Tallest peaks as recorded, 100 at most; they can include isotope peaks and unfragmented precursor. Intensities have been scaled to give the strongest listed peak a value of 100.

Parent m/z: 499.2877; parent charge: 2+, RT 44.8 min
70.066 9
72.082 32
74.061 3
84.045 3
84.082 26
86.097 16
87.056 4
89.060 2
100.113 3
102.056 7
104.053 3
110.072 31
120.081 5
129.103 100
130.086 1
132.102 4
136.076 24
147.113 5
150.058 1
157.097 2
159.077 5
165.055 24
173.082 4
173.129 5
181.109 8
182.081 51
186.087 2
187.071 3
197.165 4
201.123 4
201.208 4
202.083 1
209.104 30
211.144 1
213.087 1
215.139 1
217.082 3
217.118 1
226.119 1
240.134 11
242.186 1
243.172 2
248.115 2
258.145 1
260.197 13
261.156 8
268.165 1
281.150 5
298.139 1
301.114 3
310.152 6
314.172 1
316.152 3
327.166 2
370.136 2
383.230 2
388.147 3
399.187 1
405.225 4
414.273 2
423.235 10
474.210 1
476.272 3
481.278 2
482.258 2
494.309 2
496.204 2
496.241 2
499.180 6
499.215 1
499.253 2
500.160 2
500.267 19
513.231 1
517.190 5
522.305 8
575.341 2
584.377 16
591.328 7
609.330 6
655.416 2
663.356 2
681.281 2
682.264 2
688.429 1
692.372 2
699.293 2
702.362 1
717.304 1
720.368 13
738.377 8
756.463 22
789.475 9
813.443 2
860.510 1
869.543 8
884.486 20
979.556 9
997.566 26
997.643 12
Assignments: 132.102 y1+ +L, 260.197 y2+ +K, 476.272 y4+ +SE, 575.341 y5+ +V, 688.429 y6+ +I, 789.475 y7+ +T, 860.510 y8+ +A, 209.104 b2+ +HA, 310.152 b3+ +T, 423.235 b4+ +I, 522.305 b5+ +V, 609.330 b6+ +S, 738.377 b7+ +E, 242.186 y2-H2O+, 243.172 y2-NH3+, 405.225 b4-H2O+, 591.328 b6-H2O+, 720.368 b7-H2O+, 181.109 a2+, 494.309 a5+, 997.566 prec+, 298.139 internal-VSE-H2O, 316.152 internal-VSE, 72.082 imm V, 74.061 imm T, 84.045 imm E-H2O, 84.082 imm K-NH3, 86.097 imm L/I, 102.056 imm E, 110.072 imm H
Call: HATIVSEKL [99%]
Intensity explained: 38%; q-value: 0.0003; Protein: MAL-like protein (MALL, Q13021); Species: Homo sapiens; Neutral mass: 996.561 Da

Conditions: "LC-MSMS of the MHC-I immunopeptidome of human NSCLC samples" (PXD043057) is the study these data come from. Organism of origin: Homo sapiens. Conditions of this sample: material: lung tumor tissue; clinical group: non-small cell lung carcinoma; extract: MHC class I immunoprecipitation (W6/32), eluted peptides. The analysis was done without digesting the sample with a protease. MS instrument: orbitrap.